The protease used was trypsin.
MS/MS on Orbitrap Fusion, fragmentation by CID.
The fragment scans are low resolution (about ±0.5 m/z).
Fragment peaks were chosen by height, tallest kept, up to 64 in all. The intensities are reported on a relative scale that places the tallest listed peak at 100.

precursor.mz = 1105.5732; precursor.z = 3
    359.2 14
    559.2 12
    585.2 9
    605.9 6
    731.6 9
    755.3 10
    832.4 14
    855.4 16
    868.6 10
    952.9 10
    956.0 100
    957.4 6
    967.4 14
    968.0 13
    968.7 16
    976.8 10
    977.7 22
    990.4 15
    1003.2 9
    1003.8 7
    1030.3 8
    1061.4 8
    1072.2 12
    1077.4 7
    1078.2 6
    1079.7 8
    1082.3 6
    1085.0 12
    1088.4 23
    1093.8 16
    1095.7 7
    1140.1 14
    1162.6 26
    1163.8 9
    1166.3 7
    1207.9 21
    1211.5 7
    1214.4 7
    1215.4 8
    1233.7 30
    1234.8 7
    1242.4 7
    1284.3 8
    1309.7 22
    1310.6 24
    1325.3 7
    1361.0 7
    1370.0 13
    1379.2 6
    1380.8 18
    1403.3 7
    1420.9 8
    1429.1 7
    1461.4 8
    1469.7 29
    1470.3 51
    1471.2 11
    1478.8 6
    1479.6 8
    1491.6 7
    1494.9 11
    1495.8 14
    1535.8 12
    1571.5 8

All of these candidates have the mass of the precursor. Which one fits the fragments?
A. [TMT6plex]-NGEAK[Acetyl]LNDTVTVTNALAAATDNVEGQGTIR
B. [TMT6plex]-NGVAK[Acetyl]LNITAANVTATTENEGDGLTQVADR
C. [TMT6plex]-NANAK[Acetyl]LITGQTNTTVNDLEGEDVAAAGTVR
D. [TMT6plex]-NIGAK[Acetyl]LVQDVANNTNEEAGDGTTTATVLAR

Candidate D: [TMT6plex]-NIGAK[Acetyl]LVQDVANNTNEEAGDGTTTATVLAR. Tally of matched b and y ions: 3 for A, 5 for B, 3 for C and 26 for D.

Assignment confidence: confident, 99%
Identified fragments: 359.2 -> y3 +LAR | 559.2 -> y5 +TV | 731.6 -> y7 +TA | 832.4 -> y8 +T | 990.4 -> y10 +GT | 1162.6 -> y12 +GD | 1233.7 -> y13 +A | 1491.6 -> y15 +EE | 1003.8 -> y20^2 | 585.2 -> b4 | 755.3 -> b5 +K[Acetyl] | 868.6 -> b6 +L | 967.4 -> b7 +V | 1095.7 -> b8 +Q | 605.9 -> b9^2 +D | 1309.7 -> b10 +V | 1380.8 -> b11 +A | 1494.9 -> b12 +N | 855.4 -> b14^2 +NT | 976.8 -> b16^2 +NE | 1242.4 -> b22^2 | 1429.1 -> b26^2 | 1478.8 -> b27^2 +V | 1535.8 -> b28^2 +L | 1469.7 -> b27-18^2 | 968.0 -> y19^2 or b16-18^2 | 1163.8 -> y12 iso1 | 1234.8 -> y13 iso1